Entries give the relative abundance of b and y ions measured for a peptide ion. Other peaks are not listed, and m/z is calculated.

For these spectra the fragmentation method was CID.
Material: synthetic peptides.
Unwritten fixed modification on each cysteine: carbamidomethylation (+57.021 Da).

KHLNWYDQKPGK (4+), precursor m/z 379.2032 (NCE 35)
127.087 ... 1 "b(3)(3+)" / 133.584 ... 1 "b(2)(2+)" / 147.113 ... 4 "y(1)"
151.097 ... 1 "y(3)(2+)" / 165.101 ... 1 "b(4)(3+)" / 186.452 ... 2 "y(5)(3+)"
190.126 ... 1 "b(3)(2+)" / 204.134 ... 4 "y(2)" / 215.145 ... 1 "y(4)(2+)"
224.794 ... 3 "y(6)(3+)" / 227.127 ... 1 "b(5)(3+)" / 247.148 ... 3 "b(4)(2+)"
266.161 ... 7 "b(2)" / 279.148 ... 80 "y(7)(3+)" / 279.174 ... 80 "y(5)(2+)"
281.482 ... 1 "b(6)(3+)" / 301.187 ... 35 "y(3)" / 319.824 ... 2 "b(7)(3+)"
336.687 ... 28 "y(6)(2+)" / 340.187 ... 5 "b(5)(2+)" / 341.175 ... 11 "y(8)(3+)"
362.510 ... 11 "b(8)(3+)" / 379.189 ... 1 "y(9)(3+)" / 379.245 ... 1 "b(3)"
405.209 ... 3 "b(9)(3+)" / 416.884 ... 6 "y(10)(3+)" / 418.219 ... 26 "y(7)(2+)"
421.719 ... 4 "b(6)(2+)" / 429.282 ... 6 "y(4)" / 437.560 ... 2 "b(10)(3+)"
462.570 ... 27 "y(11)(3+)" / 479.233 ... 100 "b(7)(2+)" / 493.288 ... 3 "b(4)"
511.259 ... 26 "y(8)(2+)" / 543.262 ... 3 "b(8)(2+)" / 557.341 ... 3 "y(5)"
568.280 ... 4 "y(9)(2+)" / 607.309 ... 1 "b(9)(2+)" / 624.822 ... 1 "y(10)(2+)"
672.367 ... 2 "y(6)" / 679.367 ... 3 "b(5)" / 684.346 ... 1 "b(11)(2+)"
693.352 ... 1 "y(11)(2+)" / 835.431 ... 1 "y(7)" / 842.431 ... 1 "b(6)"
957.458 ... 1 "b(7)"

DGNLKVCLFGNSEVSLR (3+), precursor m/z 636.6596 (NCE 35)
175.119 ... 1 "y(1)" / 188.121 ... 1 "y(3)(2+)" / 264.642 ... 1 "b(5)(2+)"
287.099 ... 13 "b(3)" / 288.203 ... 18 "y(2)" / 302.177 ... 2 "y(5)(2+)"
314.177 ... 2 "b(6)(2+)" / 345.693 ... 4 "y(6)(2+)" / 375.235 ... 70 "y(3)"
394.192 ... 19 "b(7)(2+)" / 400.183 ... 18 "b(4)" / 402.714 ... 9 "y(7)(2+)"
431.225 ... 12 "y(8)(2+)" / 474.303 ... 94 "y(4)" / 504.759 ... 32 "y(9)(2+)"
524.268 ... 71 "b(9)(2+)" / 528.278 ... 16 "b(5)" / 552.779 ... 30 "b(10)(2+)"
561.301 ... 20 "y(10)(2+)" / 603.346 ... 79 "y(5)" / 609.800 ... 54 "b(11)(2+)"
627.346 ... 10 "b(6)" / 641.316 ... 12 "y(11)(2+)" / 653.316 ... 82 "b(12)(2+)"
690.378 ... 75 "y(6)" / 717.838 ... 88 "b(13)(2+)" / 754.898 ... 25 "y(13)(2+)"
767.372 ... 68 "b(14)(2+)" / 787.377 ... 43 "b(7)" / 804.421 ... 48 "y(7)"
810.888 ... 20 "b(15)(2+)" / 811.440 ... 42 "y(14)(2+)" / 861.442 ... 97 "y(8)"
867.430 ... 17 "b(16)(2+)" / 868.462 ... 18 "y(15)(2+)" / 900.461 ... 100 "b(8)"
1008.511 ... 24 "y(9)" / 1047.529 ... 32 "b(9)" / 1104.551 ... 16 "b(10)"
1121.595 ... 3 "y(10)" / 1218.594 ... 4 "b(11)" / 1305.626 ... 1 "b(12)"
1533.737 ... 1 "b(14)"

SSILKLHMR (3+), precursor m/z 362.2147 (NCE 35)
175.071 ... 16 "b(2)" / 175.119 ... 16 "y(1)" / 222.113 ... 2 "y(3)(2+)"
265.171 ... 1 "b(5)(2+)" / 278.655 ... 3 "y(4)(2+)" / 288.155 ... 2 "b(3)"
306.159 ... 5 "y(2)" / 321.713 ... 1 "b(6)(2+)" / 342.702 ... 17 "y(5)(2+)"
390.242 ... 3 "b(7)(2+)" / 399.244 ... 51 "y(6)(2+)" / 401.239 ... 1 "b(4)"
443.218 ... 5 "y(3)" / 455.763 ... 100 "b(8)(2+)" / 455.786 ... 100 "y(7)(2+)"
499.302 ... 21 "y(8)(2+)" / 529.334 ... 1 "b(5)" / 556.302 ... 9 "y(4)"
642.419 ... 1 "b(6)" / 684.397 ... 3 "y(5)" / 779.477 ... 1 "b(7)"
797.481 ... 1 "y(6)"

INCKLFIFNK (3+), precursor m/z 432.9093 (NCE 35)
131.081 ... 1 "y(2)(2+)" / 147.113 ... 1 "y(1)" / 204.616 ... 1 "y(3)(2+)"
228.134 ... 6 "b(2)" / 258.634 ... 1 "b(4)(2+)" / 261.156 ... 8 "y(2)"
261.158 ... 8 "y(4)(2+)" / 315.176 ... 3 "b(5)(2+)" / 334.692 ... 5 "y(5)(2+)"
388.710 ... 6 "b(6)(2+)" / 391.234 ... 2 "y(6)(2+)" / 408.224 ... 21 "y(3)"
445.252 ... 2 "b(7)(2+)" / 455.281 ... 2 "y(7)(2+)" / 516.260 ... 3 "b(4)"
518.786 ... 1 "b(8)(2+)" / 521.308 ... 23 "y(4)" / 535.297 ... 64 "y(8)(2+)"
575.807 ... 1 "b(9)(2+)" / 592.318 ... 100 "y(9)(2+)" / 629.344 ... 3 "b(5)"
668.377 ... 9 "y(5)" / 776.412 ... 5 "b(6)" / 781.461 ... 2 "y(6)"
889.496 ... 1 "b(7)" / 909.556 ... 1 "y(7)" / 1036.565 ... 1 "b(8)"

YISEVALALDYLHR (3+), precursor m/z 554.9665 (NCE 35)
175.119 ... 1 "y(1)" / 213.135 ... 1 "y(3)(2+)" / 277.155 ... 5 "b(2)"
294.666 ... 1 "y(4)(2+)" / 312.178 ... 1 "y(2)" / 352.180 ... 1 "y(5)(2+)"
364.187 ... 1 "b(3)" / 408.722 ... 1 "y(6)(2+)" / 425.262 ... 1 "y(3)"
444.240 ... 1 "y(7)(2+)" / 493.229 ... 1 "b(4)" / 500.782 ... 1 "y(8)(2+)"
536.301 ... 3 "y(9)(2+)" / 585.835 ... 2 "y(10)(2+)" / 588.325 ... 1 "y(4)"
592.298 ... 1 "b(5)" / 650.356 ... 2 "y(11)(2+)" / 663.335 ... 1 "b(6)"
693.872 ... 100 "y(12)(2+)" / 703.352 ... 1 "y(5)" / 750.414 ... 4 "y(13)(2+)"
776.419 ... 1 "b(7)" / 816.436 ... 1 "y(6)" / 847.456 ... 1 "b(8)"
887.473 ... 1 "y(7)" / 960.540 ... 1 "b(9)" / 1000.557 ... 1 "y(8)"
1071.595 ... 1 "y(9)" / 1075.567 ... 1 "b(10)" / 1170.663 ... 1 "y(10)"
1238.630 ... 1 "b(11)"

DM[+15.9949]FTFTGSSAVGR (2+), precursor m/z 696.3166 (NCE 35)
232.140 ... 22 "y(2)" / 263.070 ... 20 "b(2)" / 317.169 ... 1 "y(7)(2+)"
331.209 ... 14 "y(3)" / 402.246 ... 15 "y(4)" / 410.138 ... 18 "b(3)"
441.227 ... 1 "y(9)(2+)" / 489.278 ... 25 "y(5)" / 491.751 ... 1 "y(10)(2+)"
511.186 ... 31 "b(4)" / 565.285 ... 5 "y(11)(2+)" / 576.310 ... 24 "y(6)"
633.331 ... 76 "y(7)" / 638.803 ... 6 "y(12)(2+)" / 658.254 ... 14 "b(5)"
734.379 ... 100 "y(8)" / 759.302 ... 25 "b(6)" / 816.323 ... 7 "b(7)"
881.448 ... 80 "y(9)" / 903.355 ... 9 "b(8)" / 982.495 ... 49 "y(10)"
990.387 ... 5 "b(9)" / 1061.424 ... 8 "b(10)" / 1129.564 ... 51 "y(11)"
1160.493 ... 27 "b(11)" / 1217.514 ... 3 "b(12)"